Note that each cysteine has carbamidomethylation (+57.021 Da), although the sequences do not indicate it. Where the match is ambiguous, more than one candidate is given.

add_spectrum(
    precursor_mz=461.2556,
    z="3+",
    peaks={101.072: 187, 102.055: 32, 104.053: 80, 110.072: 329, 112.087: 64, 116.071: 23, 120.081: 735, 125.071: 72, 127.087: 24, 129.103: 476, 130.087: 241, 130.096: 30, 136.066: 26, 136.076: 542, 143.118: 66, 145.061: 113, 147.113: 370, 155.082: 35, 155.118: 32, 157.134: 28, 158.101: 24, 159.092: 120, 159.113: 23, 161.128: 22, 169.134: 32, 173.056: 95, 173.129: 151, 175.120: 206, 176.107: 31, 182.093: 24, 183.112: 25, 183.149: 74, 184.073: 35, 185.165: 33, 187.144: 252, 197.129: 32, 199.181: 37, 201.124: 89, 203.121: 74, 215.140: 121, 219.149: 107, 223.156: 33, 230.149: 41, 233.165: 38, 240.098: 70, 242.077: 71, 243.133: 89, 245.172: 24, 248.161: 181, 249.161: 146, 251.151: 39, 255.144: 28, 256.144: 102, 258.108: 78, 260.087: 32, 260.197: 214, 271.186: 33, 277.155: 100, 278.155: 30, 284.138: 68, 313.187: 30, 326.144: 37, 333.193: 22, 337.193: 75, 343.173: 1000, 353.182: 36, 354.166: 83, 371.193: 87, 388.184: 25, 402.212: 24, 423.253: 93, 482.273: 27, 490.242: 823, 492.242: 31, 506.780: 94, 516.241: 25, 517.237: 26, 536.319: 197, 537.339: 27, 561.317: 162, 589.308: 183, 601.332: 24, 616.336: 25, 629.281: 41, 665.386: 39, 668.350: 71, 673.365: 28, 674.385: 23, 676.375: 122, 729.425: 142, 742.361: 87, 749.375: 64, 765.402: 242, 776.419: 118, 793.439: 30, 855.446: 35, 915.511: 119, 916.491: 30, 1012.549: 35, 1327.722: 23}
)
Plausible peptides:
- RADFVQELYLK | 0.99
Modified residues: none
Molecular formula: C64H100N16O18
Calculated mass: 1380.7402 Da
Precursor mass error: +3.5 ppm
Share of listed intensity explained: 56%
Bond coverage: 7 of 10
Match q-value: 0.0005
Protein: ATP synthase subunit H (NCU03199, Q7SGX0)
Residues: 34-44
Organism: Neurospora crassa
Fragment ions: 147.113 [y1], 260.197 [y2], 423.253 [y3], 665.386 [y5], 333.193 [y5++], 793.439 [y6], 343.173 [b3], 490.242 [b4], 589.308 [b5], 129.103 [y1-H2O], 130.087 [y1-NH3], 776.419 [y6-NH3], 326.144 [b3-NH3], 561.317 [a5], 215.140 [int EL-CO], 240.098 [int QE-H2O], 243.133 [int EL], 249.161 [int LY-CO], 258.108 [int QE], 277.155 [int LY], 353.182 [int QEL-H2O], 371.193 [int QEL], 101.072 [immonium Q], 102.055 [immonium E], 112.087 [immonium R-NH3], 120.081 [immonium F], 136.076 [immonium Y]

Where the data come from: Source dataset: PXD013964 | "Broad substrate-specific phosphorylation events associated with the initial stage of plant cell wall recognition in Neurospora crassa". Species sampled: Neurospora crassa. Sample details: strain: FGSC 2489; genotype: wild type; medium: Vogel's salts, pre-grown on 2% sucrose; treatment: D-galacturonic acid + L-rhamnose; dose: 1 mM each; time: 2 minute. Digestion protease: trypsin. Measurements were performed with Q Exactive as the instrument.